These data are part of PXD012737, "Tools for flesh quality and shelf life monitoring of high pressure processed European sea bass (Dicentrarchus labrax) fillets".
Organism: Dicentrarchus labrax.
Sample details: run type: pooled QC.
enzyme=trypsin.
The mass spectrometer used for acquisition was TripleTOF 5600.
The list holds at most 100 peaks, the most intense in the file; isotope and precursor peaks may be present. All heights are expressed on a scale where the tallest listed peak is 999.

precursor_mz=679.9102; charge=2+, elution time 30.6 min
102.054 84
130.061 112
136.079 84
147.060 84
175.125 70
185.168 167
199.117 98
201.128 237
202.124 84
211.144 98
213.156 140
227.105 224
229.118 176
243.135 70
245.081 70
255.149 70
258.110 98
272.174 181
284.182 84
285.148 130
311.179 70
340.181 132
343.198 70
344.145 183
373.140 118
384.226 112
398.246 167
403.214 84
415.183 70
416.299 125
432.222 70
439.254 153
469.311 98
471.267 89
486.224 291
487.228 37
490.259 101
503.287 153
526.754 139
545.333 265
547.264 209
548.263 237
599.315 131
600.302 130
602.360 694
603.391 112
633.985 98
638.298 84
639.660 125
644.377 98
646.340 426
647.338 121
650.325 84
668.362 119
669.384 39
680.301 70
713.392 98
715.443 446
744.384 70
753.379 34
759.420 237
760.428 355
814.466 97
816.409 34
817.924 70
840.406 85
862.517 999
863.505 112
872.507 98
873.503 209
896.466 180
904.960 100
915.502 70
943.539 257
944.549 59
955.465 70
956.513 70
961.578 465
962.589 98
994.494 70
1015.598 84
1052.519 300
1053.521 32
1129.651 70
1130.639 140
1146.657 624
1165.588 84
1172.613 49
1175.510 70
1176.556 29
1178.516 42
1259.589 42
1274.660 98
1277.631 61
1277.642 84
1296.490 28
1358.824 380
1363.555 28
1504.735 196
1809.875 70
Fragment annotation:
- y_5, 545.333
- y_6 +G, 602.360
- y_7 +L, 715.443
- y_8 +F, 862.517
- y_9 +V, 961.578
- y_11 +GQ, 1146.657
- b_2 +LV, 213.156
- b_4 +GQ, 398.246
- b_6 +VF, 644.377
- b_8 +LG, 814.466
- y_11-NH3, 1129.651
- a_2, 185.168
- internal GQVF, 432.222
- y_9 M+1, 962.589
Peptide: LVGQVFLGGSIIR - 0.99
Modifications: none
Chemical formula: C63H107N17O16
Precursor error: -1.7 ppm
Protein: Methanethiol oxidase (selenbp1, A0A8C4DN00)
Location: 361-373
Species: Dicentrarchus labrax
Neutral mass: 1357.806 Da
Order not shown by the fragments: L1-V2, G3-Q4, G9-R13
Probable second peptide in the scan: DIDAAILVGSMPR, 2+, precursor 679.36. Ions: b_2 229.118, b_3 344.145, b_4 415.183, y_5 547.264, y_9 943.539